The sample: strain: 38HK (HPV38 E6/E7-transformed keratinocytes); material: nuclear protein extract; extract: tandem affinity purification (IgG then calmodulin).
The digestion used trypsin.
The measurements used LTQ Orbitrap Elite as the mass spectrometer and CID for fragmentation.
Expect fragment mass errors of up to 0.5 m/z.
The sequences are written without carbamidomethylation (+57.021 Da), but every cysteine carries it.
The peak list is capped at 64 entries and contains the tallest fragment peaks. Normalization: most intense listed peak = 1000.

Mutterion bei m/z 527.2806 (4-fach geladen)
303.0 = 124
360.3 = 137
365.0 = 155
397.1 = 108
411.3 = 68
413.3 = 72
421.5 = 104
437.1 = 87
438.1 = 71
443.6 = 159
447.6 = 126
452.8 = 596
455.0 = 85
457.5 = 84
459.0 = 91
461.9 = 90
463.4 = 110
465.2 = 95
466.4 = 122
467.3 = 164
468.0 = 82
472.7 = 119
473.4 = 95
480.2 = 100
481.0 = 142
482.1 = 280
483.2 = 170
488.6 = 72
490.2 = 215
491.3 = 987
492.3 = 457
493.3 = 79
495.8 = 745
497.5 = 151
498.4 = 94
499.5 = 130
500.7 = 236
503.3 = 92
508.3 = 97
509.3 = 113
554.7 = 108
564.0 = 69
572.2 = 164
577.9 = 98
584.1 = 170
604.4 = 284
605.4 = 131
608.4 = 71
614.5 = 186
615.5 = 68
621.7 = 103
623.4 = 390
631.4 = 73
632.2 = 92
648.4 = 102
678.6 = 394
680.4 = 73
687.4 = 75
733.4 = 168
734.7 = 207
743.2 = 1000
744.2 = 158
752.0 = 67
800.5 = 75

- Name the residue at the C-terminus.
  K (lysine).

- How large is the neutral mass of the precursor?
  2105.093 Da, obtained as 4 × (m/z − 1.00728).

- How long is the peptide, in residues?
  17 residues long.

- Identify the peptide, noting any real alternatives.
  - EDLARLLRDYQELMNVK - 0.99

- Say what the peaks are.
  743.2 -> b12-H2O²⁺, 491.3 -> y4, 678.6 -> b11-H2O²⁺, 623.4 -> b10²⁺, 604.4 -> y5, 733.4 -> y6, 360.3 -> y3, 605.4 -> y5 iso1, 648.4 -> y10²⁺, 687.4 -> b11²⁺, 680.4 -> b6-H2O, 411.3 -> b4-H2O, 752.0 -> b12²⁺

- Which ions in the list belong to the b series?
  b10, b11 and b12.

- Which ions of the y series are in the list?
  y3, y4, y5, y6 and y10.